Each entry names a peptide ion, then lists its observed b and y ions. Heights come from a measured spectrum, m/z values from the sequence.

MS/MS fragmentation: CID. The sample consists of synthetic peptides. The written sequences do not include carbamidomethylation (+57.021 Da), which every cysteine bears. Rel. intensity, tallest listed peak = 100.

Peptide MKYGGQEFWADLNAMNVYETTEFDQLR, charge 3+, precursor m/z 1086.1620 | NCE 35
[416.262,8.0] (y3)
[454.727,1.0] (y7++)
[531.289,11.0] (y4)
[537.249,2.0] (b5)
[599.771,2.0] (b10++)
[657.285,1.0] (b11++)
[665.308,4.0] (b6)
[678.357,32.0] (y5)
[700.838,1.0] (y11++)
[713.827,2.0] (b12++)
[757.860,4.0] (y12++)
[770.848,2.0] (b13++)
[794.350,6.0] (b7)
[806.367,7.0] (b14++)
[807.400,27.0] (y6)
[823.380,2.0] (y13++)
[858.898,2.0] (y14++)
[871.887,5.0] (b15++)
[908.447,32.0] (y7)
[915.920,2.0] (y15++)
[928.908,16.0] (b16++)
[941.419,11.0] (b8)
[972.462,7.0] (y16++)
[978.443,65.0] (b17++)
[1009.495,47.0] (y8)
[1029.975,2.0] (y17++)
[1059.974,18.0] (b18++)
[1065.494,9.0] (y18++)
[1124.495,11.0] (b19++)
[1127.498,14.0] (b9)
[1138.537,43.0] (y9)
[1158.534,4.0] (y19++)
[1175.019,3.0] (b20++)
[1198.535,10.0] (b10)
[1225.543,5.0] (b21++)
[1290.064,6.0] (b22++)
[1296.589,2.0] (y21++)
[1301.601,100.0] (y10)
[1313.562,9.0] (b11)
[1360.619,1.0] (y22++)
[1363.599,7.0] (b23++)
[1389.129,2.0] (y23++)
[1400.669,15.0] (y11)
[1421.112,8.0] (b24++)
[1426.646,9.0] (b12)
[1485.141,5.0] (b25++)
[1499.172,6.0] (y25++)
[1514.712,18.0] (y12)
[1540.689,5.0] (b13)
[1541.683,11.0] (b26++)
[1611.726,4.0] (b14)
[1645.753,7.0] (y13)
[1716.790,2.0] (y14)
[1742.766,3.0] (b15)
[1830.833,1.0] (y15)
[1955.878,2.0] (b17)

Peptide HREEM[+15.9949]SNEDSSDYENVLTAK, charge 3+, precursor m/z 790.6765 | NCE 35
[276.630,3.0] (b4++)
[294.167,6.0] (b2)
[319.198,17.9] (y3)
[350.148,4.5] (b5++)
[387.721,3.0] (y7++)
[393.664,3.0] (b6++)
[423.210,4.5] (b3)
[432.282,22.4] (y4)
[450.685,22.4] (b7++)
[469.253,4.5] (y8++)
[515.206,40.3] (b8++)
[531.350,10.4] (y5)
[552.253,10.4] (b4)
[570.283,3.0] (y10++)
[572.720,44.8] (b9++)
[613.799,6.0] (y11++)
[616.236,52.2] (b10++)
[645.393,38.8] (y6)
[659.752,13.4] (b11++)
[671.312,4.5] (y12++)
[699.288,17.9] (b5)
[717.265,100.0] (b12++)
[735.833,7.5] (y13++)
[774.436,62.7] (y7)
[798.797,4.5] (b13++)
[836.371,7.5] (y15++)
[863.318,34.3] (b14++)
[900.363,10.4] (b7)
[909.889,6.0] (y16++)
[920.340,23.9] (b15++)
[937.499,56.7] (y8)
[969.874,53.7] (b16++)
[1026.416,61.2] (b17++)
[1029.405,10.4] (b8)
[1038.931,3.0] (y18++)
[1052.526,50.7] (y9)
[1076.940,23.9] (b18++)
[1112.458,16.4] (b19++)
[1116.982,3.0] (y19++)
[1139.558,38.8] (y10)
[1144.432,9.0] (b9)
[1226.590,38.8] (y11)
[1231.464,3.0] (b10)
[1318.496,3.0] (b11)
[1341.617,14.9] (y12)
[1433.523,3.0] (b12)
[1470.659,3.0] (y13)

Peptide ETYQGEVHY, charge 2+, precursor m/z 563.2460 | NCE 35
[182.081,2.0] (y1)
[231.098,2.0] (b2)
[319.140,16.0] (y2)
[366.669,6.0] (y6++)
[394.161,2.0] (b3)
[418.208,26.0] (y3)
[448.201,16.0] (y7++)
[472.709,6.0] (b8++)
[498.725,2.0] (y8++)
[522.219,3.0] (b4)
[547.251,10.0] (y4)
[579.241,2.0] (b5)
[604.273,100.0] (y5)
[708.284,3.0] (b6)
[732.331,14.0] (y6)
[807.352,2.0] (b7)
[895.394,10.0] (y7)
[944.411,2.0] (b8)

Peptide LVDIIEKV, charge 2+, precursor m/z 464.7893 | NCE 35
[213.160,28.0] (b2)
[246.181,7.0] (y2)
[328.187,11.0] (b3)
[375.224,8.0] (y3)
[406.250,20.0] (b7++)
[441.271,19.0] (b4)
[488.308,22.0] (y4)
[554.355,7.0] (b5)
[601.392,9.0] (y5)
[683.397,15.0] (b6)
[716.419,100.0] (y6)
[811.492,17.0] (b7)
[815.487,3.0] (y7)

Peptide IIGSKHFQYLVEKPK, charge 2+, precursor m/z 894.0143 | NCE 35
[284.197,1.0] (b3)
[371.229,6.0] (b4)
[372.261,14.0] (y3)
[392.229,3.0] (b7++)
[499.324,12.0] (b5)
[501.303,10.0] (y4)
[502.792,3.0] (y8++)
[537.790,3.0] (b9++)
[576.327,2.0] (y9++)
[594.332,4.0] (b10++)
[600.372,17.0] (y5)
[636.383,4.0] (b6)
[643.866,10.0] (b11++)
[644.856,11.0] (y10++)
[708.388,32.0] (b12++)
[713.456,11.0] (y6)
[752.420,10.0] (y12++)
[772.435,42.0] (b13++)
[780.930,58.0] (y13++)
[783.451,16.0] (b7)
[820.962,12.0] (b14++)
[837.472,13.0] (y14++)
[876.519,73.0] (y7)
[911.510,11.0] (b8)
[1004.578,18.0] (y8)
[1074.573,17.0] (b9)
[1151.646,47.0] (y9)
[1187.657,29.0] (b10)
[1286.726,48.0] (b11)
[1288.705,100.0] (y10)
[1415.768,48.0] (b12)
[1416.800,26.0] (y11)
[1503.832,1.0] (y12)
[1543.863,40.0] (b13)
[1560.853,10.0] (y13)

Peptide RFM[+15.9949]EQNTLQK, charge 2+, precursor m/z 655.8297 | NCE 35
[275.171,6.5] (y2)
[388.255,3.2] (y3)
[430.727,1.1] (y7++)
[451.212,1.1] (b3)
[462.206,5.4] (b7++)
[489.303,2.1] (y4)
[580.255,100.0] (b4)
[582.777,3.2] (b9++)
[603.346,2.1] (y5)
[708.313,1.1] (b5)
[731.405,5.4] (y6)
[822.356,4.3] (b6)
[860.447,1.1] (y7)
[923.404,10.8] (b7)
[1036.488,19.4] (b8)
[1154.551,1.1] (y9)
[1164.547,12.9] (b9)

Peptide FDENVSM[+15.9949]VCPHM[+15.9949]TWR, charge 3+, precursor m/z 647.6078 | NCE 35
[263.103,7.0] (b2)
[373.674,4.0] (y5++)
[392.145,3.0] (b3)
[422.200,4.0] (y6++)
[462.246,1.0] (y3)
[502.215,13.0] (y7++)
[506.188,6.0] (b4)
[551.750,10.0] (y8++)
[605.257,20.0] (b5)
[609.281,3.0] (y4)
[625.267,8.0] (y9++)
[668.783,100.0] (y10++)
[718.318,18.0] (y11++)
[740.289,1.0] (b12++)
[775.339,20.0] (y12++)
[839.324,2.0] (b7)
[839.860,33.0] (y13++)
[843.393,4.0] (y6)
[897.374,10.0] (y14++)
[938.392,2.0] (b8)
[1003.424,1.0] (y7)